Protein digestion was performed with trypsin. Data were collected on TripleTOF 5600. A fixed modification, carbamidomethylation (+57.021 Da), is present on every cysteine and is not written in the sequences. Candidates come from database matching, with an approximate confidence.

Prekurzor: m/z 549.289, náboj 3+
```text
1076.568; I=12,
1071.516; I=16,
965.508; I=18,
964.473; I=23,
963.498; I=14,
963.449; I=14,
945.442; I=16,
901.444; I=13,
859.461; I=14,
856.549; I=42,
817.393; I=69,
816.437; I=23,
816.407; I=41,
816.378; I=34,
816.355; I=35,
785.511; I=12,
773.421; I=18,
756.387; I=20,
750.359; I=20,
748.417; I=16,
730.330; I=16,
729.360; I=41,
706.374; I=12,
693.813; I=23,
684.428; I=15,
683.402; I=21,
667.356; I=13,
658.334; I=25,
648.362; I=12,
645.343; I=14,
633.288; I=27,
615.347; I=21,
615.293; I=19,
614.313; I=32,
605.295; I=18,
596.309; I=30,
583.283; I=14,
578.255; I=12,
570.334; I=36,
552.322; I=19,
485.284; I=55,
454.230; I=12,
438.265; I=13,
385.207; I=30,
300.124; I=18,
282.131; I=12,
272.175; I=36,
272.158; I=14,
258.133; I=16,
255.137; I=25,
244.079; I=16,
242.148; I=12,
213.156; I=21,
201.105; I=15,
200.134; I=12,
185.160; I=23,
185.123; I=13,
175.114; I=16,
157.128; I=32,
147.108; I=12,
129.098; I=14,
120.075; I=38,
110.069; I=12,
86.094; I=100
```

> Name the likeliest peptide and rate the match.
LVGSVNLFSDENVPR
Match probability: 0.99

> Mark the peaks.
272.175,y2
485.284,y4
614.313,y5
729.360,y6
816.378,y7
963.449,y8
213.156,b2
570.334,b6
683.402,b7
596.309,y5-H2O
945.442,y8-H2O
438.265,b5-H2O
552.322,b6-H2O
86.094,L/I immonium

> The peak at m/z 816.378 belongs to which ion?
m/z 816.378 is identified as y7, representing the last 7 residues (SDENVPR), charge 1+.

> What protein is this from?
Myb-binding protein 1A (MYBBP1A, Q9BQG0), residues 232 to 246.